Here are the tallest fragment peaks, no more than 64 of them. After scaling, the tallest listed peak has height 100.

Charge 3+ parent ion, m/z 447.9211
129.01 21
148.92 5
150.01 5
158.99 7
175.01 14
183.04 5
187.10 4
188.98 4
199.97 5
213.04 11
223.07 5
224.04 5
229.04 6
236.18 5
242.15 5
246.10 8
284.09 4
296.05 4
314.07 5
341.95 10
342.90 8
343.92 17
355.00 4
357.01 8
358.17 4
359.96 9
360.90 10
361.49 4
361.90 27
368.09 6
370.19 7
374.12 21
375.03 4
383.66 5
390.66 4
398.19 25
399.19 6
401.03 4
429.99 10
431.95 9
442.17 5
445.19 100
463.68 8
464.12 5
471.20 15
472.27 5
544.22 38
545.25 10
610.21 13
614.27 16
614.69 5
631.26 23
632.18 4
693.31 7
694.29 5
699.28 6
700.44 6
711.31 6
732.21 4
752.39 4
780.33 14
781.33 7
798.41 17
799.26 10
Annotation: 175.01 y1, 246.10 y2, 374.12 y3, 445.19 y4, 544.22 y5, 631.26 y6, 242.15 b2, 398.19 b4, 610.21 b6, 711.31 b7, 798.41 b8, 229.04 y2-NH3, 614.27 y6-NH3, 224.04 b2-H2O, 693.31 b7-H2O, 780.33 b8-H2O, 375.03 y3 13C, 399.19 b4 13C, 545.25 y5 13C, 632.18 y6 13C, 799.26 b8 13C
Proposed peptide: KIGVPDTSVAQAR
Conf.: near certain
Molecular formula: C57H100N18O19
Mass error: +0.2 ppm
Explained intensity: 53%
Cleavages seen: 9 of 12
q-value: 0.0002
Observed mass: 1340.741 Da
Order not shown by the fragments: K1-I2, G3-V4, P5-D6

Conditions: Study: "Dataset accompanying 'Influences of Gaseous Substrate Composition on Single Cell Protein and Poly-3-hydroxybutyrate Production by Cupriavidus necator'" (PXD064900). The sample material stems from Cupriavidus necator H16. Cell lysis and trypsin digestion by pressure cycling; nanoLC 240 min on Ultimate 3000 with Orbitrap Fusion Lumos, data-dependent OT-IT acquisition; label-free quantification in Proteome Discoverer. Sample details: strain: H16 (ATCC 17699); material: cell pellet; medium: defined minimal medium DSM 55 modified. The sample was digested using trypsin. MS/MS acquired on Orbitrap Fusion Lumos. Fragment m/z values are accurate only to about 0.5.